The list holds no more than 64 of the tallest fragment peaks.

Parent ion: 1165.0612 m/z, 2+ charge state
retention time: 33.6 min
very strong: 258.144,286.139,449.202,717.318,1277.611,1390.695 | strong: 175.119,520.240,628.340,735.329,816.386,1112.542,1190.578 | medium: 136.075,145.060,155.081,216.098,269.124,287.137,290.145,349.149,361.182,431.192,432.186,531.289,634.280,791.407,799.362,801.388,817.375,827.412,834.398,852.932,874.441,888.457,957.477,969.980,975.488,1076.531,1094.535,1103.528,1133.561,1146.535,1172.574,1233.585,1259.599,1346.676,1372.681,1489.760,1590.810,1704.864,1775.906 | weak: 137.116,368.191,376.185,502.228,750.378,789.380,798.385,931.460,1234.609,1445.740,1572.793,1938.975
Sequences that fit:
#1 [+43.0058]-SFMESGGTVLSTNWSDVGKRK | 60%
Measured neutral mass: 2328.108 Da
Peak annotations: nothing assigned

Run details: Source organism: Homo sapiens. Conditions of this sample: material: primary proximal tubular epithelial cells; method: SILAC spike-in (heavy reference), Q Exactive. Fragmentation used: HCD.